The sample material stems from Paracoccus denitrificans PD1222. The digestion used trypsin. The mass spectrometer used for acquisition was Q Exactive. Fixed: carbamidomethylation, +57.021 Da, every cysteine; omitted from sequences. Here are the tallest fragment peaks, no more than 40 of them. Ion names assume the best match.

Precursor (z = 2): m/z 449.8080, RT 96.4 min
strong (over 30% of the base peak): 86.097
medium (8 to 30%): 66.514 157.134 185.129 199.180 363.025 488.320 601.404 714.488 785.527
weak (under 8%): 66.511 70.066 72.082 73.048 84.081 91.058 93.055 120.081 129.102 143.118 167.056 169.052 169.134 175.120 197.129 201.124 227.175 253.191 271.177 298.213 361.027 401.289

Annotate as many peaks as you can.
175.12 -> y1, 401.29 -> y3, 488.32 -> y4, 601.40 -> y5, 714.49 -> y6, 785.53 -> y7, 185.13 -> b2, 298.21 -> b3, 271.18 -> y2-NH3, 157.13 -> a2, 199.18 -> int(LI-CO), 201.12 -> int(IS), 227.18 -> int(LI), 86.10 -> Imm-L/I

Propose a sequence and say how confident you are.
LALISILR (prob. 99%)